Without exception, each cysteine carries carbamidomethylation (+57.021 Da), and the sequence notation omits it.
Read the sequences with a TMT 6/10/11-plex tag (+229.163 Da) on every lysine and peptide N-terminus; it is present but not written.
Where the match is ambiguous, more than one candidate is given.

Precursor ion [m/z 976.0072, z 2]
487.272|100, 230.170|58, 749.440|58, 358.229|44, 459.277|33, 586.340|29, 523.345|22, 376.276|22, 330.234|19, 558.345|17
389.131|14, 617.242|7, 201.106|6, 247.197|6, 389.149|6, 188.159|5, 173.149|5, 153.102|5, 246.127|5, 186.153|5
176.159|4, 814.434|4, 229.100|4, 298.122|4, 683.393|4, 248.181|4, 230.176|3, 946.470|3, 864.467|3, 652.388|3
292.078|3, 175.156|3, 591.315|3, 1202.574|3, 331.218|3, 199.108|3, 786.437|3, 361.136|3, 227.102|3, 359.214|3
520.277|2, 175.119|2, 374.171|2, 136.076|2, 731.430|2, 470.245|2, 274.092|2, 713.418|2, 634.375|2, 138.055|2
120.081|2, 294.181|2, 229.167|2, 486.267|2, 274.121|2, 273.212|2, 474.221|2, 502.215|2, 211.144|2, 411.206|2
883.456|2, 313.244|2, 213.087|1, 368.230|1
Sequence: QEVPMCIDPEFK
Confidence in the match: very high
Could also be: none
Bond coverage: 10 of 11
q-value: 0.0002
Neutral mass: 1950.000 Da
Assignments:
- y1, 376.276
- y2, 523.345
- y3, 652.388
- y4, 749.440
- y5, 864.467
- b1, 358.229
- b2, 487.272
- b3, 586.340
- b4, 683.393
- b5, 814.434
- b8, 1202.574
- y3-H2O, 634.375
- y4-H2O, 731.430
- b2-NH3, 470.245
- a1, 330.234
- a2, 459.277
- a3, 558.345
- a5, 786.437
- PE-CO internal, 199.108
- PM-CO internal, 201.106
- DP internal, 213.087
- PE internal, 227.102
- PM internal, 229.100
- CI-CO internal, 246.127
- CI internal, 274.121
- MC internal, 292.078
- PEF internal, 374.171
- PMC internal, 389.131
- CID internal, 389.149
- PMCI internal, 502.215
- PMCID internal, 617.242
- immonium F, 120.081
- tag ion, 230.170

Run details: Sample source (organism): Rattus norvegicus. The proteins had been digested by trypsin. Acquisition: HCD on Orbitrap Fusion.